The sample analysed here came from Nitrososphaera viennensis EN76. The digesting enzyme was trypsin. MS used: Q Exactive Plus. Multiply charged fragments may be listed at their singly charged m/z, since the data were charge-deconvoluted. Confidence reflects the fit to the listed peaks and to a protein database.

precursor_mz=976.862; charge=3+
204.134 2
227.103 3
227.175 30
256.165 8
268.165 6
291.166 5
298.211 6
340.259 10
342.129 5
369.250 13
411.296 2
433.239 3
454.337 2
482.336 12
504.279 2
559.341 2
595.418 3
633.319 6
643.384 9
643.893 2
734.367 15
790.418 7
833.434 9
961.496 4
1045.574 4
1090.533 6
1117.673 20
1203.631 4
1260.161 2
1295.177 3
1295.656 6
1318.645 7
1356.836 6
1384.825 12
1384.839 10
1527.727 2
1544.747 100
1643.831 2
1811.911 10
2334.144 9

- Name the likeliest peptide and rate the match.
  LLIAALGEKAHPAVPEDLEQVTEAAASGK 99%

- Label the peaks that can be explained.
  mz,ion
204.134,y2
227.103,int(PE)
227.175,b2
256.165,int(IAA)
268.165,int(PAV)
291.166,y3
298.211,int(LIA)
340.259,b3
342.129,int(PED)
369.250,int(LIAA)
411.296,b4
433.239,y5
454.337,a5
482.336,b5
504.279,y6
559.341,b11++
595.418,b6
633.319,y7
643.384,b13++
734.367,y8
833.434,y9
961.496,y10
1090.533,y11
1117.673,b11
1203.631,y12
1295.177,y26++
1318.645,y13
1356.836,a14
1384.825,b14
1527.727,y15-NH3
1544.747,y15
1643.831,y16
1811.911,y18
2334.144,y23

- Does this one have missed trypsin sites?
  After K9; 1 in total.